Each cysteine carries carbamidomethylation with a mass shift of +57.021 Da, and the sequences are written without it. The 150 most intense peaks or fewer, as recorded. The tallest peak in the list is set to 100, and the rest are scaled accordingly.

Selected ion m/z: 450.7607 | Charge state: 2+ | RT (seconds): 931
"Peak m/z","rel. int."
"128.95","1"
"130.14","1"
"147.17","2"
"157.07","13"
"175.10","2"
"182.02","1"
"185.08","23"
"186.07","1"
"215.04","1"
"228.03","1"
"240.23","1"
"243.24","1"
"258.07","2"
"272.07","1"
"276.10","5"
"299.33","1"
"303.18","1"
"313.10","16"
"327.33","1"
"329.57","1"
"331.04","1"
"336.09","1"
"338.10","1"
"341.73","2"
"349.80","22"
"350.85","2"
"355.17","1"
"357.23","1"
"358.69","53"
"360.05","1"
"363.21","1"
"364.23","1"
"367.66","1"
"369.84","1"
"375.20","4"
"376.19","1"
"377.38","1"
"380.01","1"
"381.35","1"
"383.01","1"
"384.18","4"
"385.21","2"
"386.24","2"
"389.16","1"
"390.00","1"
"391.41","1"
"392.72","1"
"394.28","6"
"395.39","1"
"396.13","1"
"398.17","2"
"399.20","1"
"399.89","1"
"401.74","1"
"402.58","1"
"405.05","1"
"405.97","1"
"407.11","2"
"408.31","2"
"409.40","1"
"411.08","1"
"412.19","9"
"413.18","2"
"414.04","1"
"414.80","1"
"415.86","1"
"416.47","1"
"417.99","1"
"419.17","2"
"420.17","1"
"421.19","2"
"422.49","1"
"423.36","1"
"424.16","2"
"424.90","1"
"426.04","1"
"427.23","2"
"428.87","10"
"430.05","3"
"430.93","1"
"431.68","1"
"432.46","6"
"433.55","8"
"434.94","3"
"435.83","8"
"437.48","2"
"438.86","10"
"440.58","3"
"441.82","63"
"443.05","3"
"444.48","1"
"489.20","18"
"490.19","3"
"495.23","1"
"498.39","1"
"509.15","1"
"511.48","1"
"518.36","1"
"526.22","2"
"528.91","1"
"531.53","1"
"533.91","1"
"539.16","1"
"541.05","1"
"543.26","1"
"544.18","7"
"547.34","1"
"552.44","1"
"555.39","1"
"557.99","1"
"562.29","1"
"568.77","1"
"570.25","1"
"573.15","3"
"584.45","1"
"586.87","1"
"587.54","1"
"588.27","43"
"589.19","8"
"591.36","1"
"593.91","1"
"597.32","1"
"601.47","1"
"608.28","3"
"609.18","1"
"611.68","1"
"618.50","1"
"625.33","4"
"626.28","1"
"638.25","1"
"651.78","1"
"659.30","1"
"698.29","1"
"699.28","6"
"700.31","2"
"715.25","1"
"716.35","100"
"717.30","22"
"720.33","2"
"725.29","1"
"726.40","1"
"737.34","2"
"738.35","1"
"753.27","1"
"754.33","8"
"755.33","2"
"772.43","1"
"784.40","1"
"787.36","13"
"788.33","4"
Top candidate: LAQVNVEK
Conf.: confident, 99%
Other candidates: none found
Error: -0.9 ppm; Cleavages seen: 7 of 7; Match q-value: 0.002; Source protein: YcgL domain-containing protein VC_1957 (VC_1957, Q9KQP1); Location: 51-58; Residues the ladder does not order: none
Identified fragments: {"147.17": "y(1)+", "157.07": "a(2)+", "185.08": "b(2)+", "276.10": "y(2)+", "313.10": "b(3)+", "349.80": "y(6)-H2O++", "358.69": "y(6)++", "375.20": "y(3)+", "376.19": "y(3)+ iso1", "384.18": "a(4)+", "412.19": "b(4)+", "413.18": "b(4)+ iso1", "441.82": "prec-H2O++", "489.20": "y(4)+", "490.19": "y(4)+ iso1", "526.22": "b(5)+", "588.27": "y(5)+", "589.19": "y(5)+ iso1", "608.28": "b(6)-NH3+", "609.18": "b(6)-NH3+ iso1", "625.33": "b(6)+", "626.28": "b(6)+ iso1", "699.28": "y(6)-NH3+", "700.31": "y(6)-NH3+ iso1", "716.35": "y(6)+", "717.30": "y(6)+ iso1", "754.33": "b(7)+", "755.33": "b(7)+ iso1", "787.36": "y(7)+", "788.33": "y(7)+ iso1"}

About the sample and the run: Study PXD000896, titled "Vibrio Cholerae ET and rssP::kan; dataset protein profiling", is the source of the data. Species: Vibrio cholerae. The study asks how the rhomboid-like protease rhombosortase (RssP) affects the release of GlyGly-CTERM proteins such as the serine protease VesB by Vibrio cholerae. Culture supernatants of wild type and an rssP::kan insertion mutant grown in LB were pooled from three experiments, separated by SDS-PAGE into ten gel segments and compared by spectral counting. Sample details: strain: N16961 (El Tor O1); material: culture supernatant; genotype: rssP::kan (rhombosortase VC1981 insertion mutant); medium: LB broth; fraction: gel segment 10. The proteins were cleaved with trypsin. Source instrument: LTQ Orbitrap Velos. Expect fragment mass errors of up to 0.5 m/z.